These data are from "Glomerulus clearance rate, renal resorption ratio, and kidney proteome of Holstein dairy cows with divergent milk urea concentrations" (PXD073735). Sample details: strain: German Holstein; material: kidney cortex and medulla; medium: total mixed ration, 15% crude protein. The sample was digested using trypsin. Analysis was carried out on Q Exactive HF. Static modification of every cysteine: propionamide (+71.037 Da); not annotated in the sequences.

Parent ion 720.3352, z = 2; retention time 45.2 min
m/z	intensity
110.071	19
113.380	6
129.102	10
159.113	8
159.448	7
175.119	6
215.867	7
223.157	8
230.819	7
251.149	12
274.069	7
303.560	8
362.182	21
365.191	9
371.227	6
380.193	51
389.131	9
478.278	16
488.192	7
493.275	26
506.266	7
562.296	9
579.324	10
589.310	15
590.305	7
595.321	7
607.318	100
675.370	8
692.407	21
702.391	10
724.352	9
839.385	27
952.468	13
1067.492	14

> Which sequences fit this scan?
VSDADIDEGLYSR
Est. probability: 0.99

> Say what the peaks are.
839.385 (y7) | 1067.492 (y9) | 952.468 (y8) | 724.352 (y6) | 159.113 (a2) | 488.192 (b5) | 595.321 (y5) | 175.119 (y1)

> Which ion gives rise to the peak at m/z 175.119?
At m/z 175.119 the ion is y1, which denotes the last residue (R), charge 1+.

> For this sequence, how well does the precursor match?
The mass error is -1.2 ppm, as the calculated m/z is 720.3361.

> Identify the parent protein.
Ubiquitin-like modifier-activating enzyme 1 (UBA1, A3KMV5), residues 45 to 57.

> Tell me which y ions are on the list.
y1, y5, y6, y7, y8 and y9.